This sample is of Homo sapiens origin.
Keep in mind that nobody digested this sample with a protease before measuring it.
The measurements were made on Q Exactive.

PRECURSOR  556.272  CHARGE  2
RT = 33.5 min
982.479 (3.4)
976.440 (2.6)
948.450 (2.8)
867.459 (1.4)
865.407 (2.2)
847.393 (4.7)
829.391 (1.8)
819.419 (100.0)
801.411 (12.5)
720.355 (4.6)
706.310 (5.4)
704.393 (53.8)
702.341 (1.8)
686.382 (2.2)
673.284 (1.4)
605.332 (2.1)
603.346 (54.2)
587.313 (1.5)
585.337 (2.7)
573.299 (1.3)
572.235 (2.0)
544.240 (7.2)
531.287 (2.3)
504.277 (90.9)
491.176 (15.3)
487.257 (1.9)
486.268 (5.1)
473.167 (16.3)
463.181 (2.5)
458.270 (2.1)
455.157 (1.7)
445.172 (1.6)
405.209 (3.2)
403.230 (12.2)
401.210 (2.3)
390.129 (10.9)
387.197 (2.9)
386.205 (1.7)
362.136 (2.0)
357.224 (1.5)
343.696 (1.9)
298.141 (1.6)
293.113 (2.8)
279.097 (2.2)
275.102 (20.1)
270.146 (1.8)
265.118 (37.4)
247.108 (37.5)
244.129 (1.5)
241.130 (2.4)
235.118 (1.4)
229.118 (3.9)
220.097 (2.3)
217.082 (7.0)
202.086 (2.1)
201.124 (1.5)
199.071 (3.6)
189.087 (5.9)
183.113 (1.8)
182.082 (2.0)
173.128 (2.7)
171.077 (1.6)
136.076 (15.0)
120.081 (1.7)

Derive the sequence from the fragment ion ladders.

For the precursor at m/z 556.272 in charge state 2+, the neutral mass is 1110.529 Da.

y series, read from the C-terminus, beginning at water plus a proton (19.018):
y(n) 403.230: +384.212 = residues not identified by this step
y(n) 504.277: +101.047 = T
y(n) 603.346: +99.069 = V
y(n) 704.393: +101.047 = T
y(n) 819.419: +115.026 = D
y(n) 982.479: +163.060 = Y
What is left from the last y ion to MH+: 129.06 = E

b ions, from the N-terminus, starting at a proton (1.007):
b2 293.113: +292.106 = possibly E + Y (order not shown)
b(n) 865.407: +572.294 = residues not identified by this step
Subtract the last b ion from the whole peptide (MH+, less water): 228.12 = possibly D + L/I, or E + V (order not shown)

Between the cleavages of b 865.407 and y 403.230, by the precursor mass: 156.09 = R

From these steps alone: EYDTVTR[228.12].

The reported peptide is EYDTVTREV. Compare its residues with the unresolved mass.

228.12: EV, 228.111 by calculation
Peptide mass: 1110.519 Da (calculated).

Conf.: high, 99%
Peak assignments:
| m/z | ion |
|---|---|
| 403.230 | y(3) |
| 504.277 | y(4) |
| 603.346 | y(5) |
| 704.393 | y(6) |
| 819.419 | y(7) |
| 982.479 | y(8) |
| 293.113 | b(2) |
| 865.407 | b(7) |
| 229.118 | y(2)-H2O |
| 386.205 | y(3)-NH3 |
| 486.268 | y(4)-H2O |
| 244.129 | y(4)-NH3 2+ |
| 585.337 | y(5)-H2O |
| 686.382 | y(6)-H2O |
| 343.696 | y(6)-H2O 2+ |
| 801.411 | y(7)-H2O |
| 401.210 | y(7)-H2O 2+ |
| 275.102 | b(2)-H2O |
| 390.129 | b(3)-H2O |
| 491.176 | b(4)-H2O |
| 847.393 | b(7)-H2O |
| 976.440 | b(8)-H2O |
| 265.118 | a(2) |
| 173.128 | internal TV-CO |
| 183.113 | internal TV-H2O |
| 189.087 | internal DT-CO |
| 199.071 | internal DT-H2O |
| 201.124 | internal TV |
| 217.082 | internal DT |
| 279.097 | internal YD |
| 357.224 | internal VTR |
| 387.197 | internal TRE |
| 458.270 | internal TVTR |
| 136.076 | imm Y |